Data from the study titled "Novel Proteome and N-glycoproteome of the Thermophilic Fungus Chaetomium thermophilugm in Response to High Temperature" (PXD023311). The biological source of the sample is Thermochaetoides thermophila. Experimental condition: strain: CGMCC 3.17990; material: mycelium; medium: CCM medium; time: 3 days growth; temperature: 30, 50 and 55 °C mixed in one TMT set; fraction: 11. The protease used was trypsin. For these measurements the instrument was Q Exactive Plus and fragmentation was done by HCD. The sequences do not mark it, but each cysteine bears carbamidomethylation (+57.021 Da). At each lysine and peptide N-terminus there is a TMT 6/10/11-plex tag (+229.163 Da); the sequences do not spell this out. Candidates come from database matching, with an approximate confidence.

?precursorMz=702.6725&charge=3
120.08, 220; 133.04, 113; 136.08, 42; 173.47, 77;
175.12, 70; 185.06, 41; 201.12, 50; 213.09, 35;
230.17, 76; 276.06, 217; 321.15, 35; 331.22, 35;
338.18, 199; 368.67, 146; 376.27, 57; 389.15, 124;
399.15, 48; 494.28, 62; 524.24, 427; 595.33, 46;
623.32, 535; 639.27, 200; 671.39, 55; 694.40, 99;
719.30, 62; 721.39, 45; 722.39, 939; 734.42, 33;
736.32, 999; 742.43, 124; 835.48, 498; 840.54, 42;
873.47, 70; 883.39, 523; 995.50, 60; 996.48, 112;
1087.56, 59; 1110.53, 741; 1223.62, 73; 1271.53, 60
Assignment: TYEVLCDIFPDGEYR
Match confidence: 99%
Calculated monoisotopic mass: 2104.9978 Da
Explained intensity: 91%
Protein match: Cholesterol oxidase (CTHT_0027980, G0S7F7)
Taxon: Chaetomium thermophilum
Measured neutral mass: 2104.996 Da
Order taken from the database: G12-E13
Assigned peaks:
175.12  y1
338.18  y2
524.24  y4
639.27  y5
736.32  y6
368.67  y6(2+)
883.39  y7
996.48  y8
1271.53  y10
331.22  b1
494.28  b2
623.32  b3
722.39  b4
835.48  b5
995.50  b6
1110.53  b7
1223.62  b8
321.15  y2-17
719.30  y6-17
595.33  a3
694.40  a4
213.09  internal-PD
276.06  internal-CD
389.15  internal-LCD
399.15  internal-PDGE
120.08  imm. F
133.04  imm. C(cam)
136.08  imm. Y
230.17  tag ion